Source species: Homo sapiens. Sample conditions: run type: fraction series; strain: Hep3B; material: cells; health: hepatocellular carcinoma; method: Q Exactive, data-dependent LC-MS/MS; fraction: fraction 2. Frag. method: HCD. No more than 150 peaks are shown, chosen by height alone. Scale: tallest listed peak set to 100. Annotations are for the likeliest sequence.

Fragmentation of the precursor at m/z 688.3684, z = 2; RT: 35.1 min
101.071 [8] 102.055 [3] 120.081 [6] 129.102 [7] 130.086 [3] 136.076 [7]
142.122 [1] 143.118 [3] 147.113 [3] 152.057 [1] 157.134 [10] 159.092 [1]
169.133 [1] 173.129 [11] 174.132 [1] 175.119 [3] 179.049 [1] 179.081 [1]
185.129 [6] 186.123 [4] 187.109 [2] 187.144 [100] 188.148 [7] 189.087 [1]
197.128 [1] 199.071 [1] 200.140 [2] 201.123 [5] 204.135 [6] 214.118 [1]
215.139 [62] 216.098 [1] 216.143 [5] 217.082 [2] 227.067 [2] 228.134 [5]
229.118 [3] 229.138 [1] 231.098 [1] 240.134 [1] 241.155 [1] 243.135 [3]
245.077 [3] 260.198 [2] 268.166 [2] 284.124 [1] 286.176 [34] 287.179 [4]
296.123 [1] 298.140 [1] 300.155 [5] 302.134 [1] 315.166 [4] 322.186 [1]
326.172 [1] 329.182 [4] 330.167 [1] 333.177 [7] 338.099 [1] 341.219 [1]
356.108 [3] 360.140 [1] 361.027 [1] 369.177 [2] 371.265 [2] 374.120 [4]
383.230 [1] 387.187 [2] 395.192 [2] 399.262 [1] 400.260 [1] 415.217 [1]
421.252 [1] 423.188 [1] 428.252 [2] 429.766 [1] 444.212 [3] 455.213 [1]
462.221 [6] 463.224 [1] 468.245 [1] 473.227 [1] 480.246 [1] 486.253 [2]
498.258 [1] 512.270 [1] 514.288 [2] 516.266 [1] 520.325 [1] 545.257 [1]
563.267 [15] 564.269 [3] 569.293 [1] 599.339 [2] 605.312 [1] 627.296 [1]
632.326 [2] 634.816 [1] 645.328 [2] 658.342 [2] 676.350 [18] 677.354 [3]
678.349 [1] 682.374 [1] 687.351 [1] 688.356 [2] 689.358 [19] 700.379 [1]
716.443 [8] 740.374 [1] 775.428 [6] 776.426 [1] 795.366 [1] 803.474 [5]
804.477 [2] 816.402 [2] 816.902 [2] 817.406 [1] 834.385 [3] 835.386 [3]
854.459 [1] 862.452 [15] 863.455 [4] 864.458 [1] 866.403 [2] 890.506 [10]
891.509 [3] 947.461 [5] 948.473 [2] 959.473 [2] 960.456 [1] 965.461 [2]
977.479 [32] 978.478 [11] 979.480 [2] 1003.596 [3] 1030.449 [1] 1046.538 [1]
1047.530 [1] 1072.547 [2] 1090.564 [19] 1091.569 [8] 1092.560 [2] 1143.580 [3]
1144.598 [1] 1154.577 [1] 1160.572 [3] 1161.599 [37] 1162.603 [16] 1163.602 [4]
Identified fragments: 147.113 is y1 +K, 204.135 is y2 +G, 333.177 is y3 +E, 462.221 is y4 +E, 563.267 is y5 +T, 676.350 is y6 +L, 862.452 is y8 +SV, 977.479 is y9 +D, 1090.564 is y10 +L, 1161.599 is y11 +A, 215.139 is b2 +TL, 286.176 is b3 +A, 399.262 is b4 +L, 514.288 is b5 +D, 129.102 is y1-H2O, 130.086 is y1-NH3, 186.123 is y2-H2O, 187.109 is y2-NH3, 315.166 is y3-H2O, 444.212 is y4-H2O, 545.257 is y5-H2O, 658.342 is y6-H2O, 330.167 is y6-NH3++, 959.473 is y9-H2O, 960.456 is y9-NH3, 1072.547 is y10-H2O, 1143.580 is y11-H2O, 197.128 is b2-H2O, 268.166 is b3-H2O, 682.374 is b7-H2O, 187.144 is a2, 371.265 is a4, 157.134 is int. LA-CO, 185.129 is int. LA, 201.123 is int. LD-CO, 229.118 is int. LD, 231.098 is int. TE, 284.124 is int. DSV-H2O, 300.155 is int. ALD, 302.134 is int. DSV, 360.140 is int. TEE, 387.187 is int. ALDS, 415.217 is int. LDSV, 473.227 is int. LTEE, 102.055 is immonium E, 188.148 is a2 iso1, 216.143 is b2 iso1, 287.179 is b3 iso1, 463.224 is y4 iso1, 564.269 is y5 iso1, 677.354 is y6 iso1, 863.455 is y8 iso1, 864.458 is y8 iso2, 978.478 is y9 iso1, 979.480 is y9 iso2, 1091.569 is y10 iso1, 1162.603 is y11 iso1, 1163.602 is y11 iso2
Matches: {"TLALDSVLTEEGK": 0.99}
Modified residues: none; Elemental formula: C59H102N14O23; Calculated monoisotopic mass: 1374.7242 Da; Error: -1.4 ppm; From protein: A-kinase anchor protein 13 (AKAP13, Q12802); Residues: 901-913; Species: Homo sapiens; Precursor neutral mass: 1374.722 Da
Probably mixed in: TLNVLSDLGEGEK/2 at m/z 687.86, with 329.182 is b3, 428.252 is b4, 632.326 is y6, 834.385 is y8, 1046.538 is y10